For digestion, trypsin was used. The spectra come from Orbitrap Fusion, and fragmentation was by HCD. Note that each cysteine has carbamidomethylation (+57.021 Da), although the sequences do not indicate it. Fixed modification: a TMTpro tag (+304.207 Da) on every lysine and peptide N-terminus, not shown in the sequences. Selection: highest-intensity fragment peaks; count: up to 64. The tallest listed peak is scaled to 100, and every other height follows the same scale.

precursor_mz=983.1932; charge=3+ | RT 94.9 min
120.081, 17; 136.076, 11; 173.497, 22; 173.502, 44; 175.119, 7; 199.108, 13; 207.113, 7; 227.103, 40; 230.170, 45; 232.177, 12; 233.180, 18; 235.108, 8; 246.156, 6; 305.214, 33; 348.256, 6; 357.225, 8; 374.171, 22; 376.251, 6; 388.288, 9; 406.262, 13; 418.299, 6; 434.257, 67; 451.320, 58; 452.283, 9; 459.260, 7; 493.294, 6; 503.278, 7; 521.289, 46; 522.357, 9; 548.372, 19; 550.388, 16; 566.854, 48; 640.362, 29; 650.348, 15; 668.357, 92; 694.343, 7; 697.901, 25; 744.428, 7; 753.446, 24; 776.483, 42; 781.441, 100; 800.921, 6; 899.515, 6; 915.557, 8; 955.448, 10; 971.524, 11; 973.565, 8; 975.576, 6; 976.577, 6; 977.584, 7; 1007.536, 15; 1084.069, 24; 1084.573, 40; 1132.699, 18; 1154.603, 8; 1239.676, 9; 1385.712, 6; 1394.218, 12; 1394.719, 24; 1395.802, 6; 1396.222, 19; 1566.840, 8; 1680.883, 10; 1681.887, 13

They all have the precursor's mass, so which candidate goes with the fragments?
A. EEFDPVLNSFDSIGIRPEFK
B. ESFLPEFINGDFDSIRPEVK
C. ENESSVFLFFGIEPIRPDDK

Choose B, ESFLPEFINGDFDSIRPEVK. A count of matched b and y ions gives 2 for A, 15 for B and 2 for C.

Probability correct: 0.99
Peaks accounted for: 781.44 (b4) | 668.36 (b3) | 434.26 (b1) | 451.32 (y1) | 566.85 (y7^2) | 521.29 (b2) | 776.48 (y4) | 227.10 (PE internal) | 1084.57 (y16^2 isotope) | 305.21 (intact tag) | 640.36 (a3) | 697.90 (y9^2) | 753.45 (a4) | 1084.07 (y16^2) | 374.17 (PEF internal) | 1132.70 (y7) | 120.08 (F immonium) | 550.39 (y2) | 1007.54 (b6) | 650.35 (b3-H2O) | 406.26 (a1) | 199.11 (PE-CO internal) | 1681.89 (y12 isotope) | 1680.88 (y12) | 1566.84 (y11) | 235.11 (SF internal) | 915.56 (y5-NH3) | 1154.60 (b7) | 357.23 (SIR internal) | 207.11 (SF-CO internal) | 503.28 (b2-H2O) | 493.29 (a2)